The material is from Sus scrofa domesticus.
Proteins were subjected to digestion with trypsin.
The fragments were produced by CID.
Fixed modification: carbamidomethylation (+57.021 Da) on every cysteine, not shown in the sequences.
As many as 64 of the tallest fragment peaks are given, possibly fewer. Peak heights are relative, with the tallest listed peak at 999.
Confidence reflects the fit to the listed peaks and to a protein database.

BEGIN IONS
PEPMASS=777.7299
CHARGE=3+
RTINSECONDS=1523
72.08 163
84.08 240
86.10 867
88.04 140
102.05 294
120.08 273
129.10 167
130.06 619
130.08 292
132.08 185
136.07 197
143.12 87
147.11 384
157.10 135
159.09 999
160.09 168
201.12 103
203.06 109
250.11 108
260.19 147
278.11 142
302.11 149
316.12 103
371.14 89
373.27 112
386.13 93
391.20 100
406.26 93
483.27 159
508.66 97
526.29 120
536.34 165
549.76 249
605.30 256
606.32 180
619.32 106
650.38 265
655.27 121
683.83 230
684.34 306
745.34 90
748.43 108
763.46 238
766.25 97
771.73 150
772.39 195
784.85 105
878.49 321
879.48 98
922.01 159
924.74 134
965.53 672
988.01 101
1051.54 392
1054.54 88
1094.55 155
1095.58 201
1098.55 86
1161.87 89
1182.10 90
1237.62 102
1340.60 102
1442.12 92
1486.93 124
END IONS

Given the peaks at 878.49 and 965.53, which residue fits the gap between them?
The interval measures 87.04 and matches serine (S), residue mass 87.03.

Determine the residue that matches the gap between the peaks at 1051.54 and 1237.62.
They sit 186.08 apart, and that matches tryptophan (W) (residue mass 186.08).

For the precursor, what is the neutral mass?
First m/z − 1.00728, then × 3: 2330.168 Da.

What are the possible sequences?
IGLLDHVTSDWESDINYLLK
Reliability: firm

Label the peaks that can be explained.
y1 (147.11); y2 (260.19); y3 (373.27); y4 (536.34); y5 (650.38); y7 (878.49); y8 (965.53); y8²⁺ (483.27); y9 (1094.55); b7 (748.43); b10 (1051.54); b11 (1237.62); b11²⁺ (619.32); b12²⁺ (683.83); y1-H2O (129.10); y1-NH3 (130.08); a2 (143.12); precursor-H2O³⁺ (771.73); internal VT (201.12); internal SD (203.06); internal NY (278.11); internal DW (302.11); V immonium (72.08); L/I immonium (86.10); D immonium (88.04); Y immonium (136.07); W immonium (159.09); b12²⁺ 13C (684.34)

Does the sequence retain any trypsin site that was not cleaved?
None were missed.

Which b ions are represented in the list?
b7, b10, b11 and b12.

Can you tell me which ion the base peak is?
That's W immonium at m/z 159.09, in other words the immonium ion of tryptophan.